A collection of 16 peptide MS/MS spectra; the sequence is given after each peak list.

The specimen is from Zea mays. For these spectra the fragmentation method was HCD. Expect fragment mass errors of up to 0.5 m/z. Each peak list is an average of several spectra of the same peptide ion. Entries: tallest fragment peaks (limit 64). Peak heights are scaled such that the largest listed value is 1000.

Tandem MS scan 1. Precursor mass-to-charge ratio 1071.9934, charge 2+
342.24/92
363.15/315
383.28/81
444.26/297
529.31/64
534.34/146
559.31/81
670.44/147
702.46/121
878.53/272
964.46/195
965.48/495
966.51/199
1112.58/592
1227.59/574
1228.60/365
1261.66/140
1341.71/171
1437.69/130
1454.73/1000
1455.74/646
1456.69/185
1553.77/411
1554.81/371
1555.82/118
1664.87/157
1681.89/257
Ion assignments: 534.34 -> y4 | 878.53 -> y7 +SEQ | 965.48 -> y8 +S | 1112.58 -> y9 +F | 1227.59 -> y10 +D | 1454.73 -> y12 +NL | 1553.77 -> y13 +V | 1681.89 -> y14 +Q | 363.15 -> b3 +TC(cam)T | 1437.69 -> y12-NH3 | 1664.87 -> y14-NH3 | 444.26 -> b4-H2O | 966.51 -> y8 M+1 | 1228.60 -> y10 M+1 | 1455.74 -> y12 M+1 | 1554.81 -> y13 M+1
Possible identities:
  TC(cam)TVQVNLDFSSEQDMIR [0.99]
Mods: carbamidomethylation on C2

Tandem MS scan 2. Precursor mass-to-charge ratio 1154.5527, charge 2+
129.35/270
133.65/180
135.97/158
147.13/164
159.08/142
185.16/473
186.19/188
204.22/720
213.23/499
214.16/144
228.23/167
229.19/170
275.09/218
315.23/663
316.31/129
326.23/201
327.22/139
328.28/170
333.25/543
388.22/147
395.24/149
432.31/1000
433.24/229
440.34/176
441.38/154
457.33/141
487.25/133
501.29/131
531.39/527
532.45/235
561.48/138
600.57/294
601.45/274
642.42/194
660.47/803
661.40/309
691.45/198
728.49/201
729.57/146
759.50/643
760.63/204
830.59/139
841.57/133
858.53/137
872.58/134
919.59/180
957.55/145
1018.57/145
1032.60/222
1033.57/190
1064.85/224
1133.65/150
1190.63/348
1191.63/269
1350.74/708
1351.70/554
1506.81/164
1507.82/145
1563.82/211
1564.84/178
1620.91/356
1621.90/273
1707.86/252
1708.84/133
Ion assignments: 147.13 -> y1 +K | 204.22 -> y2 +G | 333.25 -> y3 +E | 432.31 -> y4 +V | 531.39 -> y5 +V | 660.47 -> y6 +E | 759.50 -> y7 +V | 872.58 -> y8 +I | 1032.60 -> y9 +C(cam) | 1133.65 -> y10 +T | 1190.63 -> y11 +G | 1350.74 -> y12 +C(cam) | 1506.81 -> y14 +GV | 1563.82 -> y15 +G | 1620.91 -> y16 +G | 1707.86 -> y17 +S | 213.23 -> b2 +VL | 326.23 -> b3 +L | 441.38 -> b4 +N(deam) | 315.23 -> y3-H2O | 642.42 -> y6-H2O | 728.49 -> b7-NH3 | 841.57 -> b9-H2O | 185.16 -> a2 | 433.24 -> y4 M+1 | 532.45 -> y5 M+1 | 661.40 -> y6 M+1 | 760.63 -> y7 M+1 | 1191.63 -> y11 M+1 | 1351.70 -> y12 M+1 | 1507.82 -> y14 M+1 | 1564.84 -> y15 M+1 | 1621.90 -> y16 M+1 | 1708.84 -> y17 M+1
Possible identities:
  VLLN(deam)C(cam)SGGGVC(cam)GTC(cam)IVEVVEGK [0.99]
Mods: deamidation on N4, carbamidomethylation on C5, carbamidomethylation on C11 and carbamidomethylation on C14

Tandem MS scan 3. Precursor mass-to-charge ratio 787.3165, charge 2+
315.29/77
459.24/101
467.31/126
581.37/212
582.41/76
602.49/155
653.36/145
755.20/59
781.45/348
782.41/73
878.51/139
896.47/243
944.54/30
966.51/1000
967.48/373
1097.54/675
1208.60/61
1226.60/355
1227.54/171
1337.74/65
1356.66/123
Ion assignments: 467.31 -> y3 +EYR | 581.37 -> y4 +N | 781.45 -> y6 +EA | 966.51 -> y8 +AN | 1097.54 -> y9 +M | 1226.60 -> y10 +E | 878.51 -> y7-NH3 | 1208.60 -> y10-H2O | 1337.74 -> y11-H2O | 459.24 -> b4-H2O | 582.41 -> y4 M+1 | 782.41 -> y6 M+1 | 967.48 -> y8 M+1 | 1227.54 -> y10 M+1
Possible identities:
  SMEEMANEANEYR [0.99]
Mods: none

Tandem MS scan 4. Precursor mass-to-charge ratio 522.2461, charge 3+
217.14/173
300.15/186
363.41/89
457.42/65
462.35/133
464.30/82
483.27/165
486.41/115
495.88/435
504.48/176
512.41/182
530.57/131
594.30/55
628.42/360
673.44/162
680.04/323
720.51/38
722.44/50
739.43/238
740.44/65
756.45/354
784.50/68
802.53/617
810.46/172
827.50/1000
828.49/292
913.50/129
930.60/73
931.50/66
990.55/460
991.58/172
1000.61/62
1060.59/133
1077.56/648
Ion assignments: 628.42 -> y5 | 756.45 -> y6 +Q | 827.50 -> y7 +A | 990.55 -> y8 +Y | 495.88 -> y8^2 | 1077.56 -> y9 +S | 739.43 -> y6-NH3 | 810.46 -> y7-NH3 | 1060.59 -> y9-NH3 | 680.04 -> y12-H2O^2 | 300.15 -> b3-H2O | 720.51 -> b7-H2O | 740.44 -> y6-NH3 M+1 | 828.49 -> y7 M+1 | 991.58 -> y8 M+1
Possible identities:
  TSEGLSYAQNHETK [0.90]
Mods: none

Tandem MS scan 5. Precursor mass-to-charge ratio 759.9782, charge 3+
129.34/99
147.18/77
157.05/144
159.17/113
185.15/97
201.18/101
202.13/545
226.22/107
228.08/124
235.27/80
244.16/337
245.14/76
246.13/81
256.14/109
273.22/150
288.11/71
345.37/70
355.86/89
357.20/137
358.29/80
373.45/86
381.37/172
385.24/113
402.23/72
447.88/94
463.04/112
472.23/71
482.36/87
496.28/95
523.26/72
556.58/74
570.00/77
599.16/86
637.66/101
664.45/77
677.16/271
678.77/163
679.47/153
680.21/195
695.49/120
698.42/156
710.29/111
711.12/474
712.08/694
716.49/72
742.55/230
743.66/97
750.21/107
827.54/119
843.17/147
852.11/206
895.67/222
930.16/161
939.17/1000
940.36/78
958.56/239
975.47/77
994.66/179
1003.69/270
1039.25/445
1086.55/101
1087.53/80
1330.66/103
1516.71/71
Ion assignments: 147.18 -> y1 +K | 244.16 -> y2 +P | 381.37 -> y3 +H | 496.28 -> y4 +D | 698.42 -> y6 +SD | 827.54 -> y7 +E | 958.56 -> y8 +M | 1086.55 -> y9 +K | 1330.66 -> y11 +ED | 1516.71 -> y13 +GE | 852.11 -> y14^2 +W | 895.67 -> y15^2 +S | 939.17 -> y16^2 +S | 1003.69 -> y17^2 +E | 1039.25 -> y18^2 +A | 202.13 -> b2 +SN | 273.22 -> b3 +A | 402.23 -> b4 +E | 226.22 -> y2-H2O | 843.17 -> y14-H2O^2 | 930.16 -> y16-H2O^2 | 994.66 -> y17-H2O^2 | 185.15 -> b2-NH3 | 256.14 -> b3-NH3 | 385.24 -> b4-NH3 | 472.23 -> b5-NH3 | 159.17 -> Imm-W | 1087.53 -> y9 M+1
Possible identities:
  SNAESSWGEEDKMESDDHPK [0.99]
Mods: none

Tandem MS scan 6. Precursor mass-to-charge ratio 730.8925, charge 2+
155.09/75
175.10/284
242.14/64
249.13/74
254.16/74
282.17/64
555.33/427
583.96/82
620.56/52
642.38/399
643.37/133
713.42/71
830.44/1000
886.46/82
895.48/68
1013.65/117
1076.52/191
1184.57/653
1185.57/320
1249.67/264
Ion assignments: 175.10 -> y1 +R | 555.33 -> y5 | 642.38 -> y6 +S | 830.44 -> y8 +TS | 1076.52 -> y10 +VM(ox) | 242.14 -> a3 | 643.37 -> y6 M+1
Possible identities:
  VIGDVM(ox)TSSPLAVR [0.90]
Mods: oxidation on M6

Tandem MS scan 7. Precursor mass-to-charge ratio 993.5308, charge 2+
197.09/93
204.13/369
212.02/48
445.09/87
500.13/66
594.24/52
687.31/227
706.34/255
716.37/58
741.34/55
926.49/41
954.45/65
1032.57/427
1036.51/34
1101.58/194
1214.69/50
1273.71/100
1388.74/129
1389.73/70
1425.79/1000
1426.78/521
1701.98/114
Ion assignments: 204.13 -> y2 +GK | 706.34 -> y6 | 1032.57 -> y9 +VQV | 1273.71 -> y11 +QI | 1388.74 -> y12 +D | 1701.98 -> y15 +PSE | 954.45 -> b9 | 197.09 -> b2-NH3 | 1036.51 -> b10-NH3 | 926.49 -> a9 | 1389.73 -> y12 M+1
Possible identities:
  VNAPSEDQIVQVLEFIGK [0.90]
Mods: none

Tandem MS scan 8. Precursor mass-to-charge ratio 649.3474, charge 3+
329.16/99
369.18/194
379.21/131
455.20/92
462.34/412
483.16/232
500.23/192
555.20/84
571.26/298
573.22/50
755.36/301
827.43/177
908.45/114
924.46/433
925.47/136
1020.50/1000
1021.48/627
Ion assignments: 369.18 -> y3 +GHR | 500.23 -> y4 +M | 571.26 -> y5 +A | 755.36 -> y7 +LA | 462.34 -> y9^2 +PA | 1020.50 -> y10 +P | 329.16 -> b4 | 908.45 -> b11-H2O | 455.20 -> b11-H2O^2 or b11-NH3^2 | 483.16 -> b6-H2O or y4-NH3 | 1021.48 -> y10 M+1
Possible identities:
  TGGLGDVVGGLPPALAAMGHR [0.90]
Mods: none

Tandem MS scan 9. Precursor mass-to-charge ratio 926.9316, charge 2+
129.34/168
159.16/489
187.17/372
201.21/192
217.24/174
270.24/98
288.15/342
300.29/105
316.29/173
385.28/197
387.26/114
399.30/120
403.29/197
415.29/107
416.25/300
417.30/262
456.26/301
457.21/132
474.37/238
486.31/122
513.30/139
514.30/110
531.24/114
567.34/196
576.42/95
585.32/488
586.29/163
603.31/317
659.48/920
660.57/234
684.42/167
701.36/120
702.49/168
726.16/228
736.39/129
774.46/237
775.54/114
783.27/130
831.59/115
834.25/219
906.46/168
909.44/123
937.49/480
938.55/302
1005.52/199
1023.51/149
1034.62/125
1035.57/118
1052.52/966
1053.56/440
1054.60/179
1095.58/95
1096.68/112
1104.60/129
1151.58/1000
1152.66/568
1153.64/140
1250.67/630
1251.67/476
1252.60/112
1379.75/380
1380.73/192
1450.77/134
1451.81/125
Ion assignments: 416.25 -> y4 | 659.48 -> y6 +SR | 774.46 -> y7 +D | 937.49 -> y8 +Y | 1052.52 -> y9 +D | 1151.58 -> y10 +V | 576.42 -> y10^2 | 1250.67 -> y11 +V | 1379.75 -> y12 +E | 1450.77 -> y13 +A | 726.16 -> y13^2 | 187.17 -> b2 +SV | 288.15 -> b3 +T | 403.29 -> b4 +D | 474.37 -> b5 +A | 603.31 -> b6 +E | 702.49 -> b7 +V | 399.30 -> y4-NH3 | 270.24 -> b3-H2O | 385.28 -> b4-H2O | 456.26 -> b5-H2O | 585.32 -> b6-H2O | 684.42 -> b7-H2O | 159.16 -> a2 | 586.29 -> b6-H2O M+1 | 660.57 -> y6 M+1 | 775.54 -> y7 M+1 | 938.55 -> y8 M+1 | 1053.56 -> y9 M+1 | 1152.66 -> y10 M+1 | 1251.67 -> y11 M+1 | 1380.73 -> y12 M+1 | 1451.81 -> y13 M+1
Possible identities:
  SVTDAEVVDYDSRPGDK [0.99]
Mods: none

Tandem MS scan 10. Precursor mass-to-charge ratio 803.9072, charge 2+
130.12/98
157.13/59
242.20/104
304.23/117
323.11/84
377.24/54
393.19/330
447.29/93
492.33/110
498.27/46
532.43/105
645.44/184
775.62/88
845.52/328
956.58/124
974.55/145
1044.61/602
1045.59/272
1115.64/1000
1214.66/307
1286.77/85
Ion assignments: 532.43 -> y4 | 645.44 -> y5 +I | 845.52 -> y7 +AE | 1044.61 -> y9 +AQ | 1115.64 -> y10 +A | 1214.66 -> y11 +V | 393.19 -> b4 | 492.33 -> b5 +V | 157.13 -> y1-H2O | 956.58 -> y8-NH3 | 304.23 -> b3-H2O | 1045.59 -> y9 M+1
Possible identities:
  SYAAVAAQAEIEDLR [0.90]
Mods: none

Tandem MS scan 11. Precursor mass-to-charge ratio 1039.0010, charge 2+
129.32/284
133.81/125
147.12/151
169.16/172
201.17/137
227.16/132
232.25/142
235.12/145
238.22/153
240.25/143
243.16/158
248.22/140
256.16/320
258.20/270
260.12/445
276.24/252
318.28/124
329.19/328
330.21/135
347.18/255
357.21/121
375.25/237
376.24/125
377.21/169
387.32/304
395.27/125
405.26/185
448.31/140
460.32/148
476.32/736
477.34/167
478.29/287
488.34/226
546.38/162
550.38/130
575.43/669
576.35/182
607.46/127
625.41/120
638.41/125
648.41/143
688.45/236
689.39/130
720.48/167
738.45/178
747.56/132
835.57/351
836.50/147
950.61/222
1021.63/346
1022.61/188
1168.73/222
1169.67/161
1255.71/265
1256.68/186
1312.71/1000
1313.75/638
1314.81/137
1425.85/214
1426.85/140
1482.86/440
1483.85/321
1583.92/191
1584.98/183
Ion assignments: 147.12 -> y1 +K | 276.24 -> y2 +E | 405.26 -> y3 +E | 476.32 -> y4 +A | 575.43 -> y5 +V | 688.45 -> y6 +I | 835.57 -> y7 +F | 950.61 -> y8 +D | 1021.63 -> y9 +A | 1168.73 -> y10 +F | 1255.71 -> y11 +S | 1312.71 -> y12 +G | 1425.85 -> y13 +L | 1482.86 -> y14 +G | 1583.92 -> y15 +T | 260.12 -> b2 +VC(cam) | 347.18 -> b3 +S | 258.20 -> y2-H2O | 387.32 -> y3-H2O | 329.19 -> b3-H2O | 747.56 -> b7-H2O | 232.25 -> a2 | 477.34 -> y4 M+1 | 576.35 -> y5 M+1 | 689.39 -> y6 M+1 | 836.50 -> y7 M+1 | 1022.61 -> y9 M+1 | 1169.67 -> y10 M+1 | 1256.68 -> y11 M+1 | 1313.75 -> y12 M+1 | 1426.85 -> y13 M+1 | 1483.85 -> y14 M+1 | 1584.98 -> y15 M+1
Possible identities:
  VC(cam)SFTGLGSFADFIVAEEK [0.99]
Mods: carbamidomethylation on C2

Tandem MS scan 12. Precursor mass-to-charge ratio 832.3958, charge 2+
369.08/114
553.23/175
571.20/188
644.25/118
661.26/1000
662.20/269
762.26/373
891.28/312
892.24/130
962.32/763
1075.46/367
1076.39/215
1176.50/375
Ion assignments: 661.26 -> y5 | 762.26 -> y6 +T | 891.28 -> y7 +E | 962.32 -> y8 +A | 1075.46 -> y9 +L | 1176.50 -> y10 +T | 644.25 -> y5-NH3 | 571.20 -> b6-H2O | 662.20 -> y5 M+1 | 892.24 -> y7 M+1 | 1076.39 -> y9 M+1
Possible identities:
  TTGDLTLAETPEC(cam)QK [0.90]
Mods: carbamidomethylation on C13

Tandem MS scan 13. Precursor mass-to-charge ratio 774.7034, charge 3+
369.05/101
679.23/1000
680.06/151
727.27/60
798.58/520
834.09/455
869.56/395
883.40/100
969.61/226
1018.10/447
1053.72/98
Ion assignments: 798.58 -> y15^2 | 834.09 -> y16^2 +A | 869.56 -> y17^2 +A | 969.61 -> y19^2 +AE | 1018.10 -> y20^2 +P | 679.23 -> y20^3 | 1053.72 -> y21^2 +A | 727.27 -> b8 | 883.40 -> y8 or b19^2
Possible identities:
  TDAPAEAAGAEKPDDSAPARPER [0.90]
Mods: none

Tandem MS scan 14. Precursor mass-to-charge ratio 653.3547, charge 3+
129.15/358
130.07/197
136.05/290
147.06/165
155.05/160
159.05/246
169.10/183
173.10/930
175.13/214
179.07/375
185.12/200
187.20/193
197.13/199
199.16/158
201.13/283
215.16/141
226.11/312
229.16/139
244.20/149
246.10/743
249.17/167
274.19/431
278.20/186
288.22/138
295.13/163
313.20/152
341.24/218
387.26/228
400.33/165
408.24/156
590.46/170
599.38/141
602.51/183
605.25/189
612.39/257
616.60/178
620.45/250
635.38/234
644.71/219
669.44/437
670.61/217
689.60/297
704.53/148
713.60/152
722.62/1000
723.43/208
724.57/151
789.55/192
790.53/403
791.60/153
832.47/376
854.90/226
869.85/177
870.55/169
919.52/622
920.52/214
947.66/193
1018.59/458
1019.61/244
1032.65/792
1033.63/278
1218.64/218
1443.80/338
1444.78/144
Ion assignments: 147.06 -> y1 +K | 244.20 -> y2 +P | 400.33 -> y3 +R | 669.44 -> y6 +GPD | 832.47 -> y7 +Y | 1018.59 -> y8 +W | 1218.64 -> y10 +SI | 201.13 -> b2 +TV | 129.15 -> y1-H2O | 226.11 -> y2-H2O | 870.55 -> y15-H2O^2 | 173.10 -> a2 | 612.39 -> y5 or b6 | 713.60 -> b13-H2O^2 or y12-H2O^2 | 722.62 -> y12^2 or b13^2 | 1443.80 -> y12 or b13 | 136.05 -> Imm-Y | 159.05 -> Imm-W | 670.61 -> y6 M+1 | 1019.61 -> y8 M+1
Possible identities:
  TVKSVPQSIWYGPDRPK [0.99]
Mods: none

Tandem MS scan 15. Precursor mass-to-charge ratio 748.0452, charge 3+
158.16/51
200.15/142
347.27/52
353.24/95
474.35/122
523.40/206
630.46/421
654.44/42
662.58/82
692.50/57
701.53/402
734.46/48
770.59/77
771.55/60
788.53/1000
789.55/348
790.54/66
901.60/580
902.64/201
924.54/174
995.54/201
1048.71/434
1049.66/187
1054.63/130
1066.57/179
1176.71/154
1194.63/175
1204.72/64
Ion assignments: 474.35 -> y4 | 630.46 -> y6 +VG | 701.53 -> y7 +A | 788.53 -> y8 +S | 901.60 -> y9 +L | 1048.71 -> y10 +F | 1176.71 -> y11 +Q | 353.24 -> b3 +TNH | 523.40 -> b5 +AV | 924.54 -> b10 | 995.54 -> b11 +A | 1066.57 -> b12 +A | 1194.63 -> b13 +Q | 158.16 -> y1-NH3 | 770.59 -> y8-H2O | 692.50 -> b7-NH3 | 662.58 -> b14-H2O^2 | 789.55 -> y8 M+1 | 902.64 -> y9 M+1 | 1049.66 -> y10 M+1
Possible identities:
  TNHAVADGTGAAQFLSAVGDLAR [0.99]
Mods: none

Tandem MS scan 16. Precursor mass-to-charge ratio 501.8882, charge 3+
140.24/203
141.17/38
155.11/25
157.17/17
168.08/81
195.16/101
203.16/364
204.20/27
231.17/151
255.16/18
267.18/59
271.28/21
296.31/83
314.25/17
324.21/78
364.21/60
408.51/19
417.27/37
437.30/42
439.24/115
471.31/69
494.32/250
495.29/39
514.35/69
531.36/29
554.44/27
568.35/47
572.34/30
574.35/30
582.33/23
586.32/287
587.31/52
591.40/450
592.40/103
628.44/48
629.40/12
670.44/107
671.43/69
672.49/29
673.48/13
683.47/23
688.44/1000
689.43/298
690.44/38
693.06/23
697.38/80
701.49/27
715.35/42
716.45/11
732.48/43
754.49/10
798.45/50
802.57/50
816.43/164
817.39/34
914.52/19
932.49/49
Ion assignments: 437.30 -> y3 +FDR | 494.32 -> y4 +G | 591.40 -> y5 +P | 296.31 -> y5^2 | 688.44 -> y6 +P | 932.49 -> y8 +ED | 231.17 -> b2 +TE | 572.34 -> b5 +FGH | 701.49 -> b6 +E | 816.43 -> b7 +D | 574.35 -> y5-NH3 | 670.44 -> y6-H2O | 417.27 -> b4-H2O | 203.16 -> a2 | 495.29 -> y4 M+1 | 592.40 -> y5 M+1 | 689.43 -> y6 M+1 | 817.39 -> b7 M+1
Possible identities:
  TEFGHEDPPGFDR [0.99]
Mods: none